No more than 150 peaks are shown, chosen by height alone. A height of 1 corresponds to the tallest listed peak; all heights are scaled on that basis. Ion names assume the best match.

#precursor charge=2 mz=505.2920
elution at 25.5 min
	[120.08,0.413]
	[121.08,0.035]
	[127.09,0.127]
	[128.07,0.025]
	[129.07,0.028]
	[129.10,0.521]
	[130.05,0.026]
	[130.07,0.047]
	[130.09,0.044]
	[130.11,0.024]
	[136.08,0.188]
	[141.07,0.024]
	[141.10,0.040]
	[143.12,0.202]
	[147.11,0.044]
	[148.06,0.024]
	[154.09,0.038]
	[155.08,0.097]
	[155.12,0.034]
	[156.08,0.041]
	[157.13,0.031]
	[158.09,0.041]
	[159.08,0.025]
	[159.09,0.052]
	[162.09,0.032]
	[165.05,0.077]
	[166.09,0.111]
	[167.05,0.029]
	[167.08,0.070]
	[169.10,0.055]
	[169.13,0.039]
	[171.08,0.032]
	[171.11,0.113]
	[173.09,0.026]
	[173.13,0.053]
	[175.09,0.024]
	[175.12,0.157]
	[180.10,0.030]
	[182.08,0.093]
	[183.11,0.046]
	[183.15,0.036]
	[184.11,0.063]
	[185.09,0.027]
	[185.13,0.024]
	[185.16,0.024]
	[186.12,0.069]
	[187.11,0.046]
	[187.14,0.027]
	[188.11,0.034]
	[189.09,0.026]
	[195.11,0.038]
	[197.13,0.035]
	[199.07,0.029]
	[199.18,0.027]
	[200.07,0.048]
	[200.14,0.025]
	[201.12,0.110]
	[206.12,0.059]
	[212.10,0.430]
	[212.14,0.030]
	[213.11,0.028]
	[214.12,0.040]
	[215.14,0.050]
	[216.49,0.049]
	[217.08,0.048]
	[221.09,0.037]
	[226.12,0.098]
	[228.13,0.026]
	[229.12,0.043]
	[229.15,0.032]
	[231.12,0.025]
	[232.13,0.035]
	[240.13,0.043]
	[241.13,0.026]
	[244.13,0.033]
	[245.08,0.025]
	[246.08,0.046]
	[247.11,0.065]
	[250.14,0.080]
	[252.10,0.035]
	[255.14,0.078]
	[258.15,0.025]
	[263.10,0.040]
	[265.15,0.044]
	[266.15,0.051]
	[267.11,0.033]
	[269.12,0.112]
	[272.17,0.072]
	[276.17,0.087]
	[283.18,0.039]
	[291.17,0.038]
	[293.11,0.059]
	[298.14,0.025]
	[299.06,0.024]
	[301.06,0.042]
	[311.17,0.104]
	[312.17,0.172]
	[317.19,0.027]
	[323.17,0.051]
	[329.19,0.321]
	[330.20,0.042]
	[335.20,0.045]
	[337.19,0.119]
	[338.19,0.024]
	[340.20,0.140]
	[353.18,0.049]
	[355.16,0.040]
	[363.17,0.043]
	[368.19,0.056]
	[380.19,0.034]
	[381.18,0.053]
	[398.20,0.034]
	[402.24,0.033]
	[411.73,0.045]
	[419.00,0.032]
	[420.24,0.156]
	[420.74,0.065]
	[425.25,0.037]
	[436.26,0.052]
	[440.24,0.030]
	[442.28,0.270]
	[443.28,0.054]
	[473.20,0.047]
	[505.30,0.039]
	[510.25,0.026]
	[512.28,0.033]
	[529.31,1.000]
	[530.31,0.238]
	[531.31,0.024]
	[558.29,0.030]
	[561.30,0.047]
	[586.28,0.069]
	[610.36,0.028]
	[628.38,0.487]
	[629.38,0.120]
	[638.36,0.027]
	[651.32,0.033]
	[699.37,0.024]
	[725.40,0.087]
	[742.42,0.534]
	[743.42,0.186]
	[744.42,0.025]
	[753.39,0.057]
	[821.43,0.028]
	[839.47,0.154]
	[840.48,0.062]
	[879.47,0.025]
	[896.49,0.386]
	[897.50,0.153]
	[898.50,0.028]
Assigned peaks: 175.12: y1, 272.17: y2, 329.19: y3, 442.28: y4, 529.31: y5, 265.15: y5²⁺, 628.38: y6, 742.42: y7, 839.47: y8, 420.24: y8²⁺, 896.49: y9, 171.11: b2, 158.09: y1-NH3, 255.14: y2-NH3, 312.17: y3-NH3, 425.25: y4-NH3, 512.28: y5-NH3, 610.36: y6-H2O, 725.40: y7-NH3, 411.73: y8-NH3²⁺, 879.47: y9-NH3, 440.24: y9-NH3²⁺, 143.12: a2, 127.09: internal GP-CO, 155.08: internal GP, 169.10: internal VS-H2O, 173.13: internal SI-CO, 183.11: internal SI-H2O, 184.11: internal PN-CO, 186.12: internal NV-CO, 187.11: internal VS, 201.12: internal SI, 212.10: internal PN, 214.12: internal NV, 240.13: internal SIG-H2O, 258.15: internal SIG, 269.12: internal GPN, 311.17: internal PNV, 368.19: internal GPNV, 398.20: internal PNVS, 213.11: internal PN iso1, 330.20: y3 iso1, 420.74: y8²⁺ iso1, 443.28: y4 iso1, 530.31: y5 iso1, 531.31: y5 iso2, 629.38: y6 iso1, 743.42: y7 iso1, 840.48: y8 iso1, 897.50: y9 iso1, 898.50: y9 iso2
Top candidate: IGPNVSIGPR (confidence 0.50); LGPNVSIGPR (confidence 0.50)
Neutral mass: 1008.569 Da

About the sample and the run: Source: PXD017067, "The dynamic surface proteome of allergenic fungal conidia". Sample details: organism: Alternaria alternata; material: resting conidia. The proteins underwent trypsin digestion. Acquisition was done on Q Exactive.